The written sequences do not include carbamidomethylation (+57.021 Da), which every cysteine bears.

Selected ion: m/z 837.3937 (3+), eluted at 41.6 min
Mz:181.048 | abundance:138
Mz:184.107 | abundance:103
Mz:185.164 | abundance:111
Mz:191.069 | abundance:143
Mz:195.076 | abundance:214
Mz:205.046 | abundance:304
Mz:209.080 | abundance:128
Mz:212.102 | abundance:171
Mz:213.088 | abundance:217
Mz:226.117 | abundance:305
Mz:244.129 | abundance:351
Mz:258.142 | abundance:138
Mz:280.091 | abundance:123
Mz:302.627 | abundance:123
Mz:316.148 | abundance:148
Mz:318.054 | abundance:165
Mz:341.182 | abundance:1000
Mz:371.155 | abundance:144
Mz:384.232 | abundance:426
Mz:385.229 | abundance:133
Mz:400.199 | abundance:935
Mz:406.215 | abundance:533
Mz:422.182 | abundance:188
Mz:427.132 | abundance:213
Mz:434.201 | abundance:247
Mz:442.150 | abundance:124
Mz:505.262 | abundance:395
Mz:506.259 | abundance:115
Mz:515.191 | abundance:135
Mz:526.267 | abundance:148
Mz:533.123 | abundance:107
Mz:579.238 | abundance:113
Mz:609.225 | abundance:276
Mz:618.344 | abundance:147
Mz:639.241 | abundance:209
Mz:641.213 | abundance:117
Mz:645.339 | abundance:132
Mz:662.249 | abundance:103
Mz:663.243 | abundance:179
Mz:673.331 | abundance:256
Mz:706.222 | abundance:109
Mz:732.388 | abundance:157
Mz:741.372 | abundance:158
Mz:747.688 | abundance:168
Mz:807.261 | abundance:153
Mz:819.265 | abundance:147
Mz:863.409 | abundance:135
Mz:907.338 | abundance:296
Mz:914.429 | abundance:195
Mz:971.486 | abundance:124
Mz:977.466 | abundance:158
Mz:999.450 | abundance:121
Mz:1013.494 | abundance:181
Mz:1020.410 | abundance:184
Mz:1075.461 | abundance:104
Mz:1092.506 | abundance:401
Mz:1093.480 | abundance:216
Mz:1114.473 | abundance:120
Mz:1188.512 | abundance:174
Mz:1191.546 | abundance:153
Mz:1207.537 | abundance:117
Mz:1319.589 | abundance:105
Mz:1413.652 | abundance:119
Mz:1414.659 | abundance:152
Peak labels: 505.262 = y4; 618.344 = y5; 732.388 = y6; 977.466 = y8; 1092.506 = y9; 1191.546 = y10; 914.429 = y16^2+; 212.102 = b2; 442.150 = b4; 907.338 = b8; 1020.410 = b9; 1319.589 = b12; 258.142 = y2-H2O; 244.129 = y4-H2O^2+; 1075.461 = y9-NH3; 195.076 = b2-NH3; 1188.512 = b11-H2O; 184.107 = a2
Possible peptides:
1. NPDDQISDLVSLVDNMNITQEK plus a sodium ion in place of a proton (+21.982 Da), site not determined [fairly confident]
Protein: Pfmc-2TM Maurer's cleft two transmembrane protein (PF3D7_0701600, A0A5K1K8N5) | Location: 76-97

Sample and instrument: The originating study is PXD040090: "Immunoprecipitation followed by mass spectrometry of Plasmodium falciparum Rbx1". This sample is of Plasmodium falciparum 3D7 origin. Interaction partners of the Plasmodium falciparum RING-box protein Rbx1 were identified by Myc-Trap immunoprecipitation from parasites episomally expressing myc-tagged PfRbx1. Wild type D10 parasites processed the same way served as the control, with three experiments each. Experimental condition: genotype: episomal PfRbx1-myc expression; treatment: Myc-Trap immunoprecipitation; extract: anti-Myc immunoprecipitate eluate. Proteins were digested with trypsin. For these measurements the instrument was Q Exactive HF and fragmentation was done by HCD.